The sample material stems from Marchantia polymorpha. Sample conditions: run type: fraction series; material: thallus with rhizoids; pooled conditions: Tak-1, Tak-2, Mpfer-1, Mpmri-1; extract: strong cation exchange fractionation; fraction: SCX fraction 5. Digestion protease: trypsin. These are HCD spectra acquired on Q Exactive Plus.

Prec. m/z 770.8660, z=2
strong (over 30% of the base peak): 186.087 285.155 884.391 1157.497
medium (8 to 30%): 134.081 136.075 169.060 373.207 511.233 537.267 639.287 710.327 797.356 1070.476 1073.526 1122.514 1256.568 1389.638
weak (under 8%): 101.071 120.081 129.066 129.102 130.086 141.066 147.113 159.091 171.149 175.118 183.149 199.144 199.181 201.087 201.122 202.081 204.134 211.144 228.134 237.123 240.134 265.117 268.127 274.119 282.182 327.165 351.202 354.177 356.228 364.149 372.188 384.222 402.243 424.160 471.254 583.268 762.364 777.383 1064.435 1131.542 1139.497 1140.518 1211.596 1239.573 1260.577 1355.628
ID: GQVVSWSSAGAC[Carbamidomethyl]GFK [99%]
Chemical formula: C67H101N19O21S; Calculated mass: 1539.7140 Da; Precursor error: +2.2 ppm; Cleavages seen: 11 of 14; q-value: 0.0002; Source protein: Small ribosomal subunit protein uS11c (rps11, P06364); Location: 40-54; Protein's organism: Marchantia polymorpha
Annotated peaks:
147.113: y(1) +K
351.202: y(3) +GF
511.233: y(4) +C[Carbamidomethyl]
639.287: y(6) +GA
710.327: y(7) +A
797.356: y(8) +S
884.391: y(9) +S
1070.476: y(10) +W
1157.497: y(11) +S
1256.568: y(12) +V
1355.628: y(13) +V
186.087: b(2) +GQ
285.155: b(3) +V
384.222: b(4) +V
471.254: b(5) +S
129.102: y(1)-H2O
130.086: y(1)-NH3
1139.497: y(11)-H2O
169.060: b(2)-NH3
268.127: b(3)-NH3
356.228: a(4)
129.066: int AG
171.149: int VV-CO
199.144: int VV
228.134: int QV
274.119: int SW
101.071: imm(Q)
120.081: imm(F)
159.091: imm(W)